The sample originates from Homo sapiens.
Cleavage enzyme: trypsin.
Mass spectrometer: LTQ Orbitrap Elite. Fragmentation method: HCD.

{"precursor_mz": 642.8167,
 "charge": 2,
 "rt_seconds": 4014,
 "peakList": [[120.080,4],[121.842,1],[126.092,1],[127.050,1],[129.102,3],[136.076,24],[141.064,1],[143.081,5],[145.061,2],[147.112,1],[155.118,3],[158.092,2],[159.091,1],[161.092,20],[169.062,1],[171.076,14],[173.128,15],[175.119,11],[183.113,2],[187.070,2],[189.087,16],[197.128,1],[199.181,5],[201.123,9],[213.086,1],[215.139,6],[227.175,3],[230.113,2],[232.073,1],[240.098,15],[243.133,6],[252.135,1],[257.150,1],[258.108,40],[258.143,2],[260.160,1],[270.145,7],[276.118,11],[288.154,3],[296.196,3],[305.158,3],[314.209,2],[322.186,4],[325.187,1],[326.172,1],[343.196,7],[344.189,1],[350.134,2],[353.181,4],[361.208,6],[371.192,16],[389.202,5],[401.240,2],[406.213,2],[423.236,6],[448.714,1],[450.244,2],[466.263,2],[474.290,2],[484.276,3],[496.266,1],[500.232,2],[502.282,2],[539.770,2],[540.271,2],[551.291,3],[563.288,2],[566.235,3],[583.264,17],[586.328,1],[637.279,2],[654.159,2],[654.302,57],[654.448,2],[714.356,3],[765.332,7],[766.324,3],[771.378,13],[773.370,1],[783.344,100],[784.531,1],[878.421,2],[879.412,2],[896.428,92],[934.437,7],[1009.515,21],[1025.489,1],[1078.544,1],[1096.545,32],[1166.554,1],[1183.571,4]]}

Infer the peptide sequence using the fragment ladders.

Precursor record: m/z 642.8167 | charge 2+ | neutral mass 1283.619 Da.

y ions in order from the C-terminus, measured from water plus a proton (19.018):
y1 175.119: +156.101 = R
y2 322.186: +147.067 = F
y3 423.236: +101.050 = T
y4 583.264: +160.028 = C(+57.02)
y5 654.302: +71.038 = A
y6 783.344: +129.042 = E
y7 896.428: +113.084 = L/I
y8 1009.515: +113.087 = L/I
y9 1096.545: +87.030 = S
y10 1183.571: +87.026 = S
The last y ion falls 101.06 short of MH+, which corresponds to T

In the b series, reading runs from the N-terminus and begins at a proton (1.007):
b2 189.087: +188.080 = a mass that would fit G + M, or S + T
b3 276.118: +87.031 = S
b4 389.202: +113.084 = L/I
b5 502.282: +113.080 = L/I

It matches TSSLLEAC(+57.02)TFR, which is 1283.618 Da by calculation. These steps cannot tell L from I.

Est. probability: 99%
Fragment matches: {"immonium F": 120.08, "y1-NH3": 158.09, "a2": 161.09, "b2-H2O": 171.08, "int. SL-CO": 173.13, "y1": 175.12, "int. SL-H2O": 183.11, "b2": 189.09, "int. LL-CO": 199.18, "int. SL": 201.12, "int. LE-CO": 215.14, "int. LL": 227.18, "int. AC(+57.02)": 232.07, "int. LE": 243.13, "b3-H2O": 258.11, "int. SSL-H2O": 270.15, "b3": 276.12, "int. SSL": 288.15, "int. SLL-H2O": 296.20, "y2-NH3": 305.16, "int. SLL": 314.21, "y2": 322.19, "a4": 361.21, "b4-H2O": 371.19, "b4": 389.20, "int. SSLL": 401.24, "y3": 423.24, "y7^2": 448.71, "a5": 474.29, "b5-H2O": 484.28, "b5": 502.28, "y9-H2O^2": 539.77, "y9-H2O^2 iso1": 540.27, "y4-NH3": 566.24, "y4": 583.26, "y5-NH3": 637.28, "y5": 654.30, "y6-H2O": 765.33, "y6-NH3": 766.32, "y6": 783.34, "y7-H2O": 878.42, "y7": 896.43, "y8": 1009.52, "y9": 1096.55, "y10-NH3": 1166.55, "y10": 1183.57}